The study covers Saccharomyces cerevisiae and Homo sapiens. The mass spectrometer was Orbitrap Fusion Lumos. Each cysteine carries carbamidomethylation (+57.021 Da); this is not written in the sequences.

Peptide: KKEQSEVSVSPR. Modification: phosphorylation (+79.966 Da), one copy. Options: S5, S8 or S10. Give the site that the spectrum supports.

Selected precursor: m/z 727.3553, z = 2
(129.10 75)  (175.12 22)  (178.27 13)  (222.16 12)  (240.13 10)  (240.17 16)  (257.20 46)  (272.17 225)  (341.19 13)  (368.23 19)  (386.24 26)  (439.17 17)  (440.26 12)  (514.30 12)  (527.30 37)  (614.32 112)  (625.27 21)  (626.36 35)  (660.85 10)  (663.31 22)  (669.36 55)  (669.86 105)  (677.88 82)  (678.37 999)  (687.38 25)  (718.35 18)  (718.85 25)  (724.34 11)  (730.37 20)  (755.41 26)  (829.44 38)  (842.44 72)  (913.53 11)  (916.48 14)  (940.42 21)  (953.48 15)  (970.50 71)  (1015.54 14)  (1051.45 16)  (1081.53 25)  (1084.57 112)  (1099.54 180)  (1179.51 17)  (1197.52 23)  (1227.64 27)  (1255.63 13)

The answer is S10, corresponding to KKEQSEVSVS[+79.9663]PR. The modification must be on S10, not on S8, to fit y(3)+ at 439.17, b(8)+ at 916.48 and b(9)+ at 1015.54. It is S10, and not S5, that fits y(5)+ at 625.27, b(6)+ at 730.37 and b(7)+ at 829.44.

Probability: 99%
Matched peaks: 175.12 [y(1)+], 272.17 [y(2)+], 439.17 [y(3)+], 625.27 [y(5)+], 724.34 [y(6)+], 940.42 [y(8)+], 1197.52 [y(10)+], 663.31 [y(11)++], 257.20 [b(2)+], 386.24 [b(3)+], 514.30 [b(4)+], 730.37 [b(6)+], 829.44 [b(7)+], 916.48 [b(8)+], 1015.54 [b(9)+], 341.19 [y(3)-H3PO4+], 440.26 [y(4)-H3PO4+], 527.30 [y(5)-H3PO4+], 626.36 [y(6)-H3PO4+], 755.41 [y(7)-H3PO4+], 842.44 [y(8)-H3PO4+], 970.50 [y(9)-H3PO4+], 1051.45 [y(9)-NH3+], 1099.54 [y(10)-H3PO4+], 1179.51 [y(10)-H2O+], 1227.64 [y(11)-H3PO4+], 614.32 [y(11)-H3PO4++], 240.17 [b(2)-NH3+], 368.23 [b(3)-H2O+], 1084.57 [b(10)-H3PO4+], 678.37 [precursor-H3PO4++], 718.35 [precursor-H2O++], 718.85 [precursor-NH3++]